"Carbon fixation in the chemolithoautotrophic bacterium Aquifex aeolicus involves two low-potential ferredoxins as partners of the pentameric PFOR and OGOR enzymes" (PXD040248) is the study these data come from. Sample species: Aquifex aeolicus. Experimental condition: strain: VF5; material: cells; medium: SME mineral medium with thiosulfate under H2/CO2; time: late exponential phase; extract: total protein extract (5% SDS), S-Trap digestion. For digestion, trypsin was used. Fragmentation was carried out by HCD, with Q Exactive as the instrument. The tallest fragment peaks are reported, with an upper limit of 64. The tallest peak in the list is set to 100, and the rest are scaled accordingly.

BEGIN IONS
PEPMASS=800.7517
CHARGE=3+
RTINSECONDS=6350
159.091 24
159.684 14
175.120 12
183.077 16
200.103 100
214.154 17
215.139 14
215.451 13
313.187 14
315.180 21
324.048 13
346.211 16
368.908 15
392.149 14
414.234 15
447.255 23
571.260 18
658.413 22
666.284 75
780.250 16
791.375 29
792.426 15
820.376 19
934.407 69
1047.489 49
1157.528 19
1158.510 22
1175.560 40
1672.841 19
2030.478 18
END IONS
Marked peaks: 346.21: y3; 447.26: y4; 820.38: y7; 934.41: y8; 1047.49: y9; 1175.56: y10; 1672.84: y15; 200.10: b2; 313.19: b3; 414.23: b4; 1157.53: y10-H2O; 1158.51: y10-NH3; 183.08: b2-NH3; 215.14: IT internal; 315.18: WK internal; 159.09: immonium W
Ranked matches:
1. AQITWKPISTVQINDEETAQK	very high
Modifications: none
Elemental formula: C105H170N28O36
Mass error: +0.0 ppm
From protein: Probable transcriptional regulatory protein aq_1575 (aq_1575, O67517)
Location: 197-217
Observed mass: 2399.233 Da
Order not shown by the fragments: A1-Q2, W5-K6, P7-V11, D15-E17, A19-K21